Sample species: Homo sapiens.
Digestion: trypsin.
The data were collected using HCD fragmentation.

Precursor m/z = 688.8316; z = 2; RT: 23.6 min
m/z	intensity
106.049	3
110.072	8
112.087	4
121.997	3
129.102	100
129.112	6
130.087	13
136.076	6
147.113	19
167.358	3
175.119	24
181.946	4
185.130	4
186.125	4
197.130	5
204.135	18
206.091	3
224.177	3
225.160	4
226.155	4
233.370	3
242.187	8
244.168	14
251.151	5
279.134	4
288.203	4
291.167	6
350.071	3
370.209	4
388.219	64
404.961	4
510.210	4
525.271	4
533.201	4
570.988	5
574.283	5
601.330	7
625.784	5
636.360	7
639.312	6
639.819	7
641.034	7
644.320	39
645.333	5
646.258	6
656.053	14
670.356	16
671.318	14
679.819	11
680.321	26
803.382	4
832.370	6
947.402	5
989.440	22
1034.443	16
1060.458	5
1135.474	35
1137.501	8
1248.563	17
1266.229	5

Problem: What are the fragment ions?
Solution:
ion	m/z
y1-H2O	129.10
y1-NH3	130.09
y1	147.11
y2-H2O	186.13
y2	204.14
b2-H2O	224.18
b2-NH3	225.16
b2	242.19
y6-NH3(2+)	279.13
y3	291.17
y4-H2O	370.21
y4	388.22
y6	574.28
prec-H2O(2+)	679.82
prec-NH3(2+)	680.32
b7	803.38
y8	832.37
y9	947.40
b9	989.44
y10	1034.44
y11	1135.47
y12	1248.56

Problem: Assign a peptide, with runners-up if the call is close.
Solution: {"KLTSDEEGEPSGK": "firm, 99%"}

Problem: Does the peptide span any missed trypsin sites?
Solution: Missed cleavages: 1; C-terminal to K1.

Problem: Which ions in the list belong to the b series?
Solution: b2, b7 and b9.

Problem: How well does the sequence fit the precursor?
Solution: Calc. m/z 688.8306, error +1.4 ppm.

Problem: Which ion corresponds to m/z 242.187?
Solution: The peak at m/z 242.187 belongs to b2, i.e. the first 2 residues (KL), charge 1+.